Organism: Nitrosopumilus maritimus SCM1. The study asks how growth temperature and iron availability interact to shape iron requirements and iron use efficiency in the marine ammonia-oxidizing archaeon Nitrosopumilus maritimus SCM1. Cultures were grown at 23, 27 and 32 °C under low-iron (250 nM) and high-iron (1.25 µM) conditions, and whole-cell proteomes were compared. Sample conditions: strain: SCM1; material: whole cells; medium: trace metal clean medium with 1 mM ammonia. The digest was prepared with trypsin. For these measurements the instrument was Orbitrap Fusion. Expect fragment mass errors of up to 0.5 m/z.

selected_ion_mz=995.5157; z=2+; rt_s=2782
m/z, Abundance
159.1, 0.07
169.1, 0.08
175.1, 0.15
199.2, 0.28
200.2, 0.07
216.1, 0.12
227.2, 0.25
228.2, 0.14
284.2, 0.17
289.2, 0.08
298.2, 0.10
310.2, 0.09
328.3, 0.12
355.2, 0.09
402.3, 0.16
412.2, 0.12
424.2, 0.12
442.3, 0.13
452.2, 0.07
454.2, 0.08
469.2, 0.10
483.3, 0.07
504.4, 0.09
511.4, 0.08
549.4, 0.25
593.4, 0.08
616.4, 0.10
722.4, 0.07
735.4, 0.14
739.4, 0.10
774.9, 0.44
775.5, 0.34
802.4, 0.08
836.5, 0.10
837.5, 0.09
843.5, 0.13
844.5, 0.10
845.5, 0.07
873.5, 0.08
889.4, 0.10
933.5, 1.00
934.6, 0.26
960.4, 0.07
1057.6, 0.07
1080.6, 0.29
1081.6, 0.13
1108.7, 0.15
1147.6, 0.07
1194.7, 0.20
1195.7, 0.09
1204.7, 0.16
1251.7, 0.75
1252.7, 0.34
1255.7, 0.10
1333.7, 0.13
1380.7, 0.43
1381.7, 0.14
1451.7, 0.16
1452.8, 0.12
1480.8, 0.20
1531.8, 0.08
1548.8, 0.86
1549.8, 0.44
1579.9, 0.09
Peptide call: LITNPAEGNFPTWFLNR, confident
PTMs: none
Intensity explained: 72%
Backbone bonds with an ion: 15 of 16
Species: Nitrosopumilus maritimus
Order not shown by the fragments: none
Peak assignments: y7 at 933.5, y13 at 1548.8, y10 at 1251.7, y13 2+ at 774.9, y13 isotope at 1549.8, y11 at 1380.7, y10 isotope at 1252.7, y8 at 1080.6, a2 at 199.2, y7 isotope at 934.6, b2 at 227.2, y4 at 549.4, y9 at 1194.7, y12 at 1451.7, y3 at 402.3, y1 at 175.1, y11 isotope at 1381.7, y5 at 735.4, b4 at 442.3, y8 isotope at 1081.6, b3 at 328.3, b4-H2O at 424.2, y12 isotope at 1452.8, b12 at 1255.7, b7 at 739.4, y6 at 836.5, b3-H2O at 310.2, y9 isotope at 1195.7, y2 at 289.2, y13-NH3 at 1531.8, y15-H2O 2+ at 873.5, a5 at 511.4, b6-NH3 at 593.4, b7-NH3 at 722.4, immonium W at 159.1, b10 at 1057.6